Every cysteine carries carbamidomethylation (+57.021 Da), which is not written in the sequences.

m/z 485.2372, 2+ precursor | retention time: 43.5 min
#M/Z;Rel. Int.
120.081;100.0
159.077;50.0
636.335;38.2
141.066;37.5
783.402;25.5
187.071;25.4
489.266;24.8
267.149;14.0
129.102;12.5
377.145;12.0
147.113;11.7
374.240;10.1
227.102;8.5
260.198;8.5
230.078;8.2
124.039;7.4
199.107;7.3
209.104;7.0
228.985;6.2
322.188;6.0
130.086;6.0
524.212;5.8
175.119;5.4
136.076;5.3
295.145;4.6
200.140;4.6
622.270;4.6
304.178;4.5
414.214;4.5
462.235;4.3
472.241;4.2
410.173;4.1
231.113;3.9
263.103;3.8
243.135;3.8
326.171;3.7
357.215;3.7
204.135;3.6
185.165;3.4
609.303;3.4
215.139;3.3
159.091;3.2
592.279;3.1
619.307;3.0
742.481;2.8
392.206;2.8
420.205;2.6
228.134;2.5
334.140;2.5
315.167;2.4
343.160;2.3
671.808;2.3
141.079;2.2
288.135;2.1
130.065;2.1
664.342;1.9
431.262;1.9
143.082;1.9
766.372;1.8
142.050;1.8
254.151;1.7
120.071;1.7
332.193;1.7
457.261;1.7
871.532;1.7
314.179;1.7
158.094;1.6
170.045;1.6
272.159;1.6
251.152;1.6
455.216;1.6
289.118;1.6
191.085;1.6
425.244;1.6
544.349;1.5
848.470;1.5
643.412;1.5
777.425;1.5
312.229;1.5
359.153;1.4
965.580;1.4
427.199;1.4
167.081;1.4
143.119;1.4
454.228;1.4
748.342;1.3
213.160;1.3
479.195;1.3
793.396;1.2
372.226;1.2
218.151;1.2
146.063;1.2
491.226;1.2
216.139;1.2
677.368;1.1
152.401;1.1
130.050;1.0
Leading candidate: GEFFDNLK
ID confidence: 0.99
Mods: none
Elemental formula: C45H64N10O14
Monoisotopic mass: 968.4603 Da
Precursor error: -0.5 ppm
Explained intensity: 64%
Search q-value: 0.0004
Measured neutral mass: 968.460 Da
Ion assignments: 147.113 y(1); 260.198 y(2); 374.240 y(3); 489.266 y(4); 636.335 y(5); 783.402 y(6); 392.206 y(6)(2+); 187.071 b(2); 334.140 b(3); 129.102 y(1)-18; 130.086 y(1)-17; 357.215 y(3)-17; 472.241 y(4)-17; 619.307 y(5)-17; 766.372 y(6)-17; 159.077 a(2); 200.140 int NL-28; 228.134 int NL; 230.078 int DN; 263.103 int FD; 267.149 int FF-28; 295.145 int FF; 343.160 int DNL; 377.145 int FDN; 410.173 int FFD; 524.212 int FFDN; 120.081 F immonium

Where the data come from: Sample conditions: organism: Metallosphaera javensis; material: whole cells; treatment: none (host monoculture). Proteolysis was carried out with trypsin. Acquired on Orbitrap Exploris 480 with HCD.